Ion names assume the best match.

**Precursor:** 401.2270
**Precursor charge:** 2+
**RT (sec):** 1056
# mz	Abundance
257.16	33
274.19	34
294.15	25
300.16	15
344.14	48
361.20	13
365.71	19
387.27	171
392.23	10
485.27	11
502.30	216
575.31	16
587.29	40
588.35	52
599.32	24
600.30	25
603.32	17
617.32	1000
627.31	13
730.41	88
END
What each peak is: y2 +VR 274.19; y3 +L 387.27; y4 +D 502.30; y5 +D 617.32; y6 +L 730.41; y6^2+ 365.71; b3 +ALD 300.16; y2-NH3 257.16; y4-NH3 485.27; y5-H2O 599.32; y5-NH3 600.30; int. LDD 344.14
First choice: ALDDLVR, confident, 99%
Formula: C34H60N10O12
Monoisotopic mass: 800.4392 Da
Precursor mass error: +0.3 ppm
Bonds covered: 5 of 6
Measured neutral mass: 800.439 Da
Residues the ladder does not order: V6-R7

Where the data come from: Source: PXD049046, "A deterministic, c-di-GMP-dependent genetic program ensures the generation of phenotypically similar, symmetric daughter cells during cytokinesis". The material is from Myxococcus xanthus. Digestion of the proteins employed trypsin. Spectra from Orbitrap Exploris 480, fragmentation method HCD.